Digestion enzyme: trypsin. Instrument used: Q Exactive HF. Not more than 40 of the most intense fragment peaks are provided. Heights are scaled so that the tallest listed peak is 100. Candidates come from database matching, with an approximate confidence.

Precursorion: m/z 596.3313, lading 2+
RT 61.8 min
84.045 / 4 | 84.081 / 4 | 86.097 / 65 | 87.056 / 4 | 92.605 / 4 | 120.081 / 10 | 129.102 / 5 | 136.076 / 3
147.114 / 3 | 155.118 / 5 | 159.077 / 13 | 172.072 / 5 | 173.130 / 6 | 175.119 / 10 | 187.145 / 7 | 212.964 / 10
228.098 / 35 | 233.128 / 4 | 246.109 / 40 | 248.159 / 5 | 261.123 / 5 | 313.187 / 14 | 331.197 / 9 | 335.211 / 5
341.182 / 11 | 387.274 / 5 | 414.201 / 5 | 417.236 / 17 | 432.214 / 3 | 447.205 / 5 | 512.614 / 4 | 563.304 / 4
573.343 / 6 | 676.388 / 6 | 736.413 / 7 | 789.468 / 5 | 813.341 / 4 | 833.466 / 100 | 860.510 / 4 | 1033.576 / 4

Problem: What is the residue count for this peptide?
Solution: Peptide length = 10 residues.

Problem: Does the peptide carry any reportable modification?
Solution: No, none.

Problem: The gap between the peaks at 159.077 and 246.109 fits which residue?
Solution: The gap is 87.032, which matches serine (S), residue mass 87.032.

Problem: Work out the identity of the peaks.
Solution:
mz,ion
175.12,y1
387.27,y3
573.34,y4
736.41,y5
833.47,y6
417.24,y6++
1033.58,y8
159.08,b2
246.11,b3
228.10,b3-H2O
341.18,b4-H2O
233.13,int. PY-CO
261.12,int. PY
447.21,int. PYW
86.10,immonium L/I
136.08,immonium Y

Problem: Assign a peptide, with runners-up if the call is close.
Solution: TGSIPYWIVR
Probability: 99%

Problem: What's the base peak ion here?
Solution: The signal at m/z 833.466 is annotated y6: the last 6 residues (PYWIVR), charge 1+.